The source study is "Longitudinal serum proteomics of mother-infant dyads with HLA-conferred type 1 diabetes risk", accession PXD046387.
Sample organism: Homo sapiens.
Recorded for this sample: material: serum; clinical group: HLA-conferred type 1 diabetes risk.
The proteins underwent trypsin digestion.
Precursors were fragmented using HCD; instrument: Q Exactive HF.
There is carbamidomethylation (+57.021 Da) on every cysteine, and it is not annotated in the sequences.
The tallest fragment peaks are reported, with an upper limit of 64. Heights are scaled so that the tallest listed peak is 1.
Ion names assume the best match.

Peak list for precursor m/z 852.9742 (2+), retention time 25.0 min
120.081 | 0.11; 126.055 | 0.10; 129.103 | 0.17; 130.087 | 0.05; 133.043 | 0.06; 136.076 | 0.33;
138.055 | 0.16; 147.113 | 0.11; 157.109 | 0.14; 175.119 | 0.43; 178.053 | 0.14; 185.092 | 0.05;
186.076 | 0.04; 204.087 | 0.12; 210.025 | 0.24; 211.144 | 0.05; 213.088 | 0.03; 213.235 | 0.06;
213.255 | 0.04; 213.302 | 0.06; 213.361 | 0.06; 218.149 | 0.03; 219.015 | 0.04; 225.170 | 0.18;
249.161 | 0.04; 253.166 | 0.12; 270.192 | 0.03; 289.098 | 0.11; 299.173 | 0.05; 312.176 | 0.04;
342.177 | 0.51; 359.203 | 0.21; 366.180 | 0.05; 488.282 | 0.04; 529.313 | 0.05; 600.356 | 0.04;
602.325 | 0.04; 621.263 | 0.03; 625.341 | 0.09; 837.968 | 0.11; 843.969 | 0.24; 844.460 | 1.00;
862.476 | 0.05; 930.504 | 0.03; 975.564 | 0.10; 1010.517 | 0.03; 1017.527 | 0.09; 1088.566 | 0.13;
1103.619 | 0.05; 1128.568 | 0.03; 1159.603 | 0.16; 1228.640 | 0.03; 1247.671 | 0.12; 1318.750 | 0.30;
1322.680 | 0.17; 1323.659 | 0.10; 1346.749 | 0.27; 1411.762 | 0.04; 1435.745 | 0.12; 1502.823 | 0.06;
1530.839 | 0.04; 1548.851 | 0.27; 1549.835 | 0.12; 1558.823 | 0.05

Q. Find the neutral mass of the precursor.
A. First m/z − 1.00728, then × 2: 1703.934 Da.

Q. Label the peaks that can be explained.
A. 175.119 [y1 +R] | 359.203 [y3 +PS] | 602.325 [y6 +SGV] | 930.504 [y9 +SLQ] | 1017.527 [y10 +S] | 1088.566 [y11 +A] | 1159.603 [y12 +A] | 1322.680 [y13 +Y] | 1435.745 [y14 +I] | 1548.851 [y15 +L] | 270.192 [b2 +RL] | 862.476 [b8] | 975.564 [b9 +L] | 488.282 [b9^2] | 1103.619 [b10 +Q] | 1247.671 [b12 +SG] | 1346.749 [b13 +V] | 1530.839 [b15 +PS] | 157.109 [y1-H2O] | 342.177 [y3-NH3] | 253.166 [b2-NH3] | 529.313 [b4-NH3] | 600.356 [b5-NH3] | 1318.750 [a13] | 1502.823 [a15] | 843.969 [parent-H2O^2] | 844.460 [parent-NH3^2] | 185.092 [int(PS)] | 136.076 [imm. Y]

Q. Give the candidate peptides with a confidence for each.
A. RLIYAASSLQSGVPSR - near certain, 99%